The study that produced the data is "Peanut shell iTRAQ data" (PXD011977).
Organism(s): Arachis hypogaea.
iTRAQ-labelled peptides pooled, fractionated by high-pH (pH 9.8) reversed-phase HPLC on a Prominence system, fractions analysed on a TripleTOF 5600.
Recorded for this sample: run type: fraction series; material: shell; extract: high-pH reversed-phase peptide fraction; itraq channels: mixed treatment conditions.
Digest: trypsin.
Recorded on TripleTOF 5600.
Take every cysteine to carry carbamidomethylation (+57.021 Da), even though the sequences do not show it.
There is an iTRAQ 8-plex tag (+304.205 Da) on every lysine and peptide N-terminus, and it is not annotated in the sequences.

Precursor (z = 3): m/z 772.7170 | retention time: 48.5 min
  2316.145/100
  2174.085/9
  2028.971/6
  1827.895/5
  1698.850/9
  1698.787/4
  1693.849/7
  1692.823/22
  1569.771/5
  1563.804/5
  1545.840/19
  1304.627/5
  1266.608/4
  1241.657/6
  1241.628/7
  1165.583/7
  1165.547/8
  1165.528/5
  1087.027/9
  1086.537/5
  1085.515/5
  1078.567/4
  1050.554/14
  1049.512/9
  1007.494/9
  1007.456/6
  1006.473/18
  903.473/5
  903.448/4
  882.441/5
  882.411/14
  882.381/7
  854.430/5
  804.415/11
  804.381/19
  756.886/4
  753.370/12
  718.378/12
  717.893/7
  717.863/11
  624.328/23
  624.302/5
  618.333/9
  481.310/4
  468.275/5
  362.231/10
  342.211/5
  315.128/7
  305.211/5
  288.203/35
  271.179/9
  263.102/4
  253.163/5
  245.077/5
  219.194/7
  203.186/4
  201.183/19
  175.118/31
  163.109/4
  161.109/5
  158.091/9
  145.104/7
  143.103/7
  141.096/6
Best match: GFDEEIRDFVGEQMALR (secure)
Molecular formula: C94[13C]7H158N27[15N]O32S; Calculated mass: 2315.1523 Da; Precursor mass error: -10.0 ppm; Bond coverage: 12 of 16; Neutral mass: 2315.129 Da
Interpreted peaks: 175.118 y1, 288.203 y2, 618.333 y5, 804.415 y7, 903.473 y8, 1050.554 y9, 1165.583 y10, 717.893 y12++, 1563.804 y13, 1692.823 y14, 362.231 b1, 624.328 b3, 753.370 b4, 882.411 b5, 1266.608 b8, 756.886 b10++, 1569.771 b11, 1698.850 b12, 2028.971 b15, 158.091 y1-NH3, 271.179 y2-NH3, 342.211 y3-NH3, 1304.627 y11-NH3, 1006.473 b15-NH3++, 481.310 a2, 2316.145 precursor, 245.077 DE internal, 263.102 FD internal, 315.128 GEQ internal, 305.211 cleaved tag